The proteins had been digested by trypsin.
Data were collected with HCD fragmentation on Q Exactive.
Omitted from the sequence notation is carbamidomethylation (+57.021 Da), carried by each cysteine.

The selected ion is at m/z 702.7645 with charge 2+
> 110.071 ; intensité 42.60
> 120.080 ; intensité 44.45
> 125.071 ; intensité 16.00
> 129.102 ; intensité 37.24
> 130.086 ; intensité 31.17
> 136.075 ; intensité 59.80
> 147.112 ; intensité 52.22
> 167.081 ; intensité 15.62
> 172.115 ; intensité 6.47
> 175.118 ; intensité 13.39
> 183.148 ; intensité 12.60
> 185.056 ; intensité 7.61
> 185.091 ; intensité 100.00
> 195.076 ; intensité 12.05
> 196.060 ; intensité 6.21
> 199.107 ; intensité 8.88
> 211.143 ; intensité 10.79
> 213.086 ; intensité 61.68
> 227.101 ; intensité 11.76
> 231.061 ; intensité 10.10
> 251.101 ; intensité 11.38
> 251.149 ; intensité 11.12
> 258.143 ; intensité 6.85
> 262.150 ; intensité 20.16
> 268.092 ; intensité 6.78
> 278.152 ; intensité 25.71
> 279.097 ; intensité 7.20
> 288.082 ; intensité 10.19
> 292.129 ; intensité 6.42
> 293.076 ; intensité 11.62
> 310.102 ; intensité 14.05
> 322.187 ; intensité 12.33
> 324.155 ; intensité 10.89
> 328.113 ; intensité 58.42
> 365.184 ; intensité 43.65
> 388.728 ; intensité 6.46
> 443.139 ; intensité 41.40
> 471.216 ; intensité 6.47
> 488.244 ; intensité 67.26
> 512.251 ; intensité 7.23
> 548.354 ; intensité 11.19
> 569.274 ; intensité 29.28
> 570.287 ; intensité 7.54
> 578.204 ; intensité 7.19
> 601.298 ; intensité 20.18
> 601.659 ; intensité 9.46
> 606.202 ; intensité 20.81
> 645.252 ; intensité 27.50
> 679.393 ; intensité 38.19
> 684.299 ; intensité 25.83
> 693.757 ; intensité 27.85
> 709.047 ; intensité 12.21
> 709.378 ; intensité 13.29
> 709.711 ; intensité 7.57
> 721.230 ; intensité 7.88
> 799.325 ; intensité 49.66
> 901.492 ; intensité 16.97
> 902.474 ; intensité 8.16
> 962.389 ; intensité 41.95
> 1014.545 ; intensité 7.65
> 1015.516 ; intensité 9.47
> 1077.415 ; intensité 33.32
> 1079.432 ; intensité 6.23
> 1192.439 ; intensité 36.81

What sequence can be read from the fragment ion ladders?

The neutral mass of the precursor (m/z 702.7645, 2+) is 1403.514 Da.

The y series goes from the C-terminus, and its starting value is water plus a proton (19.018):
y1 147.112: +128.094 = K
y2 278.152: +131.040 = M
y3 365.184: +87.032 = S
y4 512.251: +147.067 = F
y5 569.274: +57.023 = G
y6 684.299: +115.025 = D
y7 799.325: +115.026 = D
y8 962.389: +163.064 = Y
y9 1077.415: +115.026 = D
y10 1192.439: +115.024 = D
Beyond the last y ion, up to the whole peptide (MH+): 212.08 = a gap that may be D + P (this step gives no order)

b series (read from the N-terminus; start 1.007, a proton):
b2 213.086: +212.079 = a gap that may be D + P (this step gives no order)
b3 328.113: +115.027 = D
b4 443.139: +115.026 = D
b5 606.202: +163.063 = Y
b6 721.230: +115.028 = D

These steps get as far as [212.079]DDYDDGFSMK, leaving the gaps open.

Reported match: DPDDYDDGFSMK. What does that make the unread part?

Gap 212.079 -> DP (212.080)
Whole peptide: calculated 1403.519 Da, measured 1403.514.

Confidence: confident, 99%
Peak labels:
m/z 120.08: F immonium
m/z 129.10: y1-H2O
m/z 130.09: y1-NH3
m/z 136.08: Y immonium
m/z 147.11: y1
m/z 185.09: a2
m/z 195.08: b2-H2O
m/z 213.09: b2
m/z 231.06: DD internal
m/z 251.10: DY-CO internal
m/z 278.15: y2
m/z 279.10: DY internal
m/z 288.08: DDG internal
m/z 292.13: GFS internal
m/z 310.10: b3-H2O
m/z 328.11: b3
m/z 365.18: y3
m/z 443.14: b4
m/z 512.25: y4
m/z 569.27: y5
m/z 578.20: a5
m/z 606.20: b5
m/z 645.25: y11^2
m/z 684.30: y6
m/z 693.76: precursor-H2O^2
m/z 721.23: b6
m/z 799.33: y7
m/z 962.39: y8
m/z 1077.42: y9
m/z 1192.44: y10